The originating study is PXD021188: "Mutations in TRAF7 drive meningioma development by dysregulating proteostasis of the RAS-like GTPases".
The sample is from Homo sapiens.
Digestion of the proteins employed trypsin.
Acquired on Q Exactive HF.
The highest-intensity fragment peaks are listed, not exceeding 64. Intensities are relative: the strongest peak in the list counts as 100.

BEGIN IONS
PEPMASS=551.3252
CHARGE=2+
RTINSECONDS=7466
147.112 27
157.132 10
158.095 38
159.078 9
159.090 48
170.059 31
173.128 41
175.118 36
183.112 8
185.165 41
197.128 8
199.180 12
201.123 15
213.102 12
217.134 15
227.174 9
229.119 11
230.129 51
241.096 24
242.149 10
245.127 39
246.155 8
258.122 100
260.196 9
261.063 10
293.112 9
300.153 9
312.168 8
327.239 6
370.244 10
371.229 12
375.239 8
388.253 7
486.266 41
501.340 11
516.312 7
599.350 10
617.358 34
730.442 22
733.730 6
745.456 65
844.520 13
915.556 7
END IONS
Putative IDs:
#1 WAVPFIQIK (99%)
Modified residues: none
Mass error: -2.2 ppm
Intensity explained: 45%
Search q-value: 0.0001
Taxon: Homo sapiens
Precursor neutral mass: 1100.636 Da
Stretches of unproven order: P4-F5
Fragment ions:
b2: 258.122
y6: 745.456
a2: 230.129
imm W: 159.090
PFIQ internal: 486.266
y1: 147.112
y7: 844.520
y3-NH3: 371.229
y4: 501.340
PFIQI internal: 599.350
y3-H2O: 370.244
y2: 260.196
y3: 388.253
y8: 915.556